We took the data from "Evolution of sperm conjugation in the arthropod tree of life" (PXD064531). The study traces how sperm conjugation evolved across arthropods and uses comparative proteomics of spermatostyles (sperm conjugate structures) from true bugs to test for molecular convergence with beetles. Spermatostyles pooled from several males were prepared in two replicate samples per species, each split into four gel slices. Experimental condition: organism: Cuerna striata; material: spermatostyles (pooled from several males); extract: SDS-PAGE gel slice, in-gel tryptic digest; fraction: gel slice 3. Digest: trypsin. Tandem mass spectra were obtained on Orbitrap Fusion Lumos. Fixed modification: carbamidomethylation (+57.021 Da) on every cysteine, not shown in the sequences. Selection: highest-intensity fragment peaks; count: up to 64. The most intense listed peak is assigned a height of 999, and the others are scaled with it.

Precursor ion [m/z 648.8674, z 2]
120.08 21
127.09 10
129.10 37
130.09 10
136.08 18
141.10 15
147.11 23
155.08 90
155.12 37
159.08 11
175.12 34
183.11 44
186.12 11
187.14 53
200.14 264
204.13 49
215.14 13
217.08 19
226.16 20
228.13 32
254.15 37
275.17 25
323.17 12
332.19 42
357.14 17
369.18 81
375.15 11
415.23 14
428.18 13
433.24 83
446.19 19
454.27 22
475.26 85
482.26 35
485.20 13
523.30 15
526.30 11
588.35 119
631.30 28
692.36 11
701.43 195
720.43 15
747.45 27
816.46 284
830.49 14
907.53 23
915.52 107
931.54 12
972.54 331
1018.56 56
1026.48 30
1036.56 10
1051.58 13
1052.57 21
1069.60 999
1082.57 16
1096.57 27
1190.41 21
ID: NIPGVDLINVSR - 99%
Modifications: none
Calculated monoisotopic mass: 1295.7197 Da
Bonds covered: 8 of 11
Neutral mass: 1295.720 Da
Order not shown by the fragments: N1-I2, N9-S11
What each peak is:
120.08 21 unknown
127.09 10 int PG-CO
129.10 37 unknown
130.09 10 unknown
136.08 18 unknown
141.10 15 unknown
147.11 23 unknown
155.08 90 int PG
155.12 37 unknown
159.08 11 unknown
175.12 34 y1
183.11 44 unknown
186.12 11 unknown
187.14 53 unknown
200.14 264 a2
204.13 49 unknown
215.14 13 unknown
217.08 19 unknown
226.16 20 unknown
228.13 32 b2
254.15 37 int PGV
275.17 25 unknown
323.17 12 unknown
332.19 42 unknown
357.14 17 unknown
369.18 81 int PGVD
375.15 11 unknown
415.23 14 unknown
428.18 13 unknown
433.24 83 unknown
446.19 19 unknown
454.27 22 unknown
475.26 85 y4
482.26 35 int PGVDL
485.20 13 unknown
523.30 15 unknown
526.30 11 y10-H2O++
588.35 119 y5
631.30 28 unknown
692.36 11 b7-NH3
701.43 195 y6
720.43 15 unknown
747.45 27 unknown
816.46 284 y7
830.49 14 unknown
907.53 23 unknown
915.52 107 y8
931.54 12 unknown
972.54 331 y9
1018.56 56 b10-NH3
1026.48 30 unknown
1036.56 10 unknown
1051.58 13 y10-H2O
1052.57 21 y10-NH3
1069.60 999 y10
1082.57 16 unknown
1096.57 27 unknown
1190.41 21 unknown